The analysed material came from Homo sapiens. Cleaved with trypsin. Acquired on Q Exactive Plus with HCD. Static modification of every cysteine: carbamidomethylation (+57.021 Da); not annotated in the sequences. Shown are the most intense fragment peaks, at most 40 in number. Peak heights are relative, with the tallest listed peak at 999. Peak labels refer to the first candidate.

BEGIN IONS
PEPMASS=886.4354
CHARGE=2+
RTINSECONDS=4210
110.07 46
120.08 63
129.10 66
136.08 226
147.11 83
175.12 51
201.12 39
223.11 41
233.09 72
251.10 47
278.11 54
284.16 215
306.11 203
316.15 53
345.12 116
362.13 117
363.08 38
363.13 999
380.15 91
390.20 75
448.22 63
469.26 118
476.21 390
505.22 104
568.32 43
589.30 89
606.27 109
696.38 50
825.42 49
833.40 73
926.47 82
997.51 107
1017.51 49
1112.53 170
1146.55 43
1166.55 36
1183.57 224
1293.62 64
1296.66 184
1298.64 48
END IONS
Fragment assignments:
147.11: y1+ +K
469.26: y4+ +GQH
568.32: y5+ +V
696.38: y6+ +Q
825.42: y7+ +E
926.47: y8+ +T
997.51: y9+ +A
1112.53: y10+ +D
1183.57: y11+ +A
1296.66: y12+ +L
306.11: b2+ +(+27.99)-NY
363.13: b3+ +G
476.21: b4+ +I
589.30: b5+ +L
129.10: y1-H2O+
1166.55: y11-NH3+
345.12: b3-H2O+
278.11: a2+
448.22: a4+
110.07: Imm-H
136.08: Imm-Y
Likeliest peptide: (+27.99)-NYGILADATEQVGQHK, probability 0.90
Modifications: formylation on the N-terminus
Elemental formula: C76H118N22O27
Calculated monoisotopic mass: 1770.8537 Da
Precursor mass error: +1.4 ppm
Species: Homo sapiens
Measured neutral mass: 1770.856 Da
Residues whose order the peaks leave open: N1-Y2, G13-H15